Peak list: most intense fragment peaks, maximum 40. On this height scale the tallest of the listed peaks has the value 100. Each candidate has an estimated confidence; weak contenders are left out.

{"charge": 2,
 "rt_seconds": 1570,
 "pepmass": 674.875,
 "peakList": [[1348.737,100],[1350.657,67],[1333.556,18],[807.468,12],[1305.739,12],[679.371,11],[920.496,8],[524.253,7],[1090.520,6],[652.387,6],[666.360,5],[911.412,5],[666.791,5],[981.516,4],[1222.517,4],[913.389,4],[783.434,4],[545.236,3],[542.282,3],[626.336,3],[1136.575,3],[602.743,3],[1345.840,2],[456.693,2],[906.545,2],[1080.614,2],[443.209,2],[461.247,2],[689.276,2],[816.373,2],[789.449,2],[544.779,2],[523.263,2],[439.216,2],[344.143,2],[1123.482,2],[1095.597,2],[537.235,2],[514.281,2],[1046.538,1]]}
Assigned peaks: y6 = 679.371, y7 = 807.468, y8 = 906.545, y10 = 1136.575, b4 = 443.209, b5 = 542.282, b9 = 981.516, b10 = 1080.614, y7-H2O = 789.449, a5 = 514.281, precursor-NH3++ = 666.360, precursor = 1348.737
Shortlist:
* VLDDVKPDVVIH | 0.80

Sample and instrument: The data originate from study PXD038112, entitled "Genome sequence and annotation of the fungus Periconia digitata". Sample: Periconia digitata. Sample details: strain: Y3 (CNCM I-4278); material: mycelium. The digestion used trypsin. The instrument was timsTOF Pro.